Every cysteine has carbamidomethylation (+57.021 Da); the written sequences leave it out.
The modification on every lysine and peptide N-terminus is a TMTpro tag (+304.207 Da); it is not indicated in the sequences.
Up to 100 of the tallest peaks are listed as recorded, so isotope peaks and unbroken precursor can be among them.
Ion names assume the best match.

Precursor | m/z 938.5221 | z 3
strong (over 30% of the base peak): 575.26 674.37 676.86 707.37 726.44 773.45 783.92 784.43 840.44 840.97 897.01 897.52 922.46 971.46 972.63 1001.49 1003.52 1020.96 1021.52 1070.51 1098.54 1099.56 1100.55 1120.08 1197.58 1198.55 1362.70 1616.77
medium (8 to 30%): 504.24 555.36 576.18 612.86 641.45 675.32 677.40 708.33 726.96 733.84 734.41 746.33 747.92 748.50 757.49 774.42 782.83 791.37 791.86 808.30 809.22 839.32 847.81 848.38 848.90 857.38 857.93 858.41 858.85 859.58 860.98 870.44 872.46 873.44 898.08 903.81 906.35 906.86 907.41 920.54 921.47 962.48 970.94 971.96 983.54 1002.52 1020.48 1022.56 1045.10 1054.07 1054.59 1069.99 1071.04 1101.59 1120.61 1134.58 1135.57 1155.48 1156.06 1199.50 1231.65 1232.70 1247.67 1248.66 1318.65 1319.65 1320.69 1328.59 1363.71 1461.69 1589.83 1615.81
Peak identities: y7 707.37, y8 808.30, y9 922.46, y10 1021.52, y11 1134.58, y12 1247.67, y13 1362.70, y14 1461.69, y16 1589.83, y21^2 1098.54, b5 859.58, b7^2 555.36, b8^2 612.86, b9^2 641.45, b10^2 676.86, b11^2 726.44, b12^2 783.92, b13^2 840.44, b14^2 897.01, b17^2 1054.07, y8-NH3 791.37, b16^2 or y10-H2O 1003.52, y7+i 708.33, y10+i 1022.56, y11+i 1135.57, y12+i 1248.66, y13+i 1363.71
Peptide matches: {"TIVQLIHDGAVDLIVNTPYGTGGR": 0.99}
Precursor mass error: +1.3 ppm
Explained intensity: 33%
Bonds covered: 13 of 23
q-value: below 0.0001
Species: Streptomyces formicae
Precursor neutral mass: 2812.544 Da
Residues whose order the peaks leave open: T1-V3, Q4-L5, I6-H7, P18-R24

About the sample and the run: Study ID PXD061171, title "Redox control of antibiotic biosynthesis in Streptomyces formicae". Sample origin: Streptomyces formicae. Recorded for this sample: material: whole-cell biomass; medium: SFM agar; time: 5 days growth. The proteins underwent trypsin digestion. Instrument: Orbitrap Eclipse (fragmentation by CID). Fragments were measured at unit resolution, so match them within 0.5 m/z.